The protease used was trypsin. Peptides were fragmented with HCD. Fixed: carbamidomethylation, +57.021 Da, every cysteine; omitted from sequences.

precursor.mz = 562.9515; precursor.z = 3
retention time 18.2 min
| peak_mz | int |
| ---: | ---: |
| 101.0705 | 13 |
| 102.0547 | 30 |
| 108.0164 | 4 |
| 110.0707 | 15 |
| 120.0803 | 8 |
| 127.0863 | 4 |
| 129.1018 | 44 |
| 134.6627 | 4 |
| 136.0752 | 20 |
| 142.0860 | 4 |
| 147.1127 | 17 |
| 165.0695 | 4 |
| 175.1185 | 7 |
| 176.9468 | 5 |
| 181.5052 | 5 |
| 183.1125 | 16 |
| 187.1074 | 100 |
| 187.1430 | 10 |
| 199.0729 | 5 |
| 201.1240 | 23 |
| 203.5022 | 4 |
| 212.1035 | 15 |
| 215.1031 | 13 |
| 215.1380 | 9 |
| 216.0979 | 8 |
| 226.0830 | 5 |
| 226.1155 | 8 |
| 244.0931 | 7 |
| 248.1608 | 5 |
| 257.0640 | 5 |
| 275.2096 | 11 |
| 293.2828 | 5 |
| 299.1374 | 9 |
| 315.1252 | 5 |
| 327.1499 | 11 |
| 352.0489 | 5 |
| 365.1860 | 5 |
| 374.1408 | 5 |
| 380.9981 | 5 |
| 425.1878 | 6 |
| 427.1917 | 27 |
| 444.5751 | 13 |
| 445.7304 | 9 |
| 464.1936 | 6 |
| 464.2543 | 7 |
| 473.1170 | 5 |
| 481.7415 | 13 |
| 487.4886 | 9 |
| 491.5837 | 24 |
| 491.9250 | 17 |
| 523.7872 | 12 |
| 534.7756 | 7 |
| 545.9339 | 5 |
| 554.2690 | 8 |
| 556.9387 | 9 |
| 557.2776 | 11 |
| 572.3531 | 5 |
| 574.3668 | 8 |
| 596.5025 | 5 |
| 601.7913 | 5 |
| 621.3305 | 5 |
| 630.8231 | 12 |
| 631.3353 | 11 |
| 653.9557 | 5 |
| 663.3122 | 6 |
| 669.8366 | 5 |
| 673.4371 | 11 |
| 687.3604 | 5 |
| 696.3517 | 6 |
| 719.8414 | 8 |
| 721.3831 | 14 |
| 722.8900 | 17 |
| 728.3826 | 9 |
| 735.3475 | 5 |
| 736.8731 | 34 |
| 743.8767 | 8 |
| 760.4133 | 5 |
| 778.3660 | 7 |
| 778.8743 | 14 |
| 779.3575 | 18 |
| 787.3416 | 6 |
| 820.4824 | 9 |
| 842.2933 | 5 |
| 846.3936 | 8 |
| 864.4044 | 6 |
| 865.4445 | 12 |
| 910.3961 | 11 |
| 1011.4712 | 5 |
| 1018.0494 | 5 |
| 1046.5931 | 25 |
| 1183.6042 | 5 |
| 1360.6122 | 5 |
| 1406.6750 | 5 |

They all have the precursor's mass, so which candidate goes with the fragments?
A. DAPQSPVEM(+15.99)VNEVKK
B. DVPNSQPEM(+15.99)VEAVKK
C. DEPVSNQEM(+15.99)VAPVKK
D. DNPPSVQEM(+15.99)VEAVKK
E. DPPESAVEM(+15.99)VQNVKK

B (DVPNSQPEM(+15.99)VEAVKK). Matching b and y ions: 2 for A, 8 for B, 2 for C, 4 for D and 2 for E.

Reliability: very high, 99%
Peak identities: 187.1074 (a2), 129.1018 (y1-H2O), 736.8731 (y13++), 102.0547 (imm(E)), 147.1127 (y1), 215.1031 (b2), 101.0705 (imm(Q)), 523.7872 (y9++), 673.4371 (y6), 275.2096 (y2), 557.2776 (precursor-NH3+++), 631.3353 (y11++), 299.1374 (internal PNS), 556.9387 (precursor-H2O+++), 820.4824 (y7), 574.3668 (y5), 374.1408 (internal PEM(+15.99))